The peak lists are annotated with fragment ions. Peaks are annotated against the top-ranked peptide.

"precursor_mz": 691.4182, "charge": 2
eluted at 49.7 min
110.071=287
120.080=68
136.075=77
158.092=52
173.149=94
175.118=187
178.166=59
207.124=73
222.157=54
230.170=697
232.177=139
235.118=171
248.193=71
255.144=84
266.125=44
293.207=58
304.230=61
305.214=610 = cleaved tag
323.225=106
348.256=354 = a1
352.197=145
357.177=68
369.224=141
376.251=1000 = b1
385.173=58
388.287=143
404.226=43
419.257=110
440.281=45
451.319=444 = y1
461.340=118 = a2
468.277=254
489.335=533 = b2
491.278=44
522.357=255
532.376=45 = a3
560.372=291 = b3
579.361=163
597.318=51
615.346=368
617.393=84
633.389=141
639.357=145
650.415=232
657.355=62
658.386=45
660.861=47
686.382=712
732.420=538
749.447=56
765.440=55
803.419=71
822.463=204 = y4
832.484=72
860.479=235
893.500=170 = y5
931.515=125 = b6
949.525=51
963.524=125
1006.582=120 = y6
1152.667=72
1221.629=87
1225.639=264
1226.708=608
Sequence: (tmtpro)-ALADQQK(tmtpro), 75%

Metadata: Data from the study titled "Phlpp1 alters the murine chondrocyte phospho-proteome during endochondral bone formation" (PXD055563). The sample material stems from Mus musculus. Proteins were cut into peptides with trypsin. For these measurements the instrument was Orbitrap Fusion Lumos.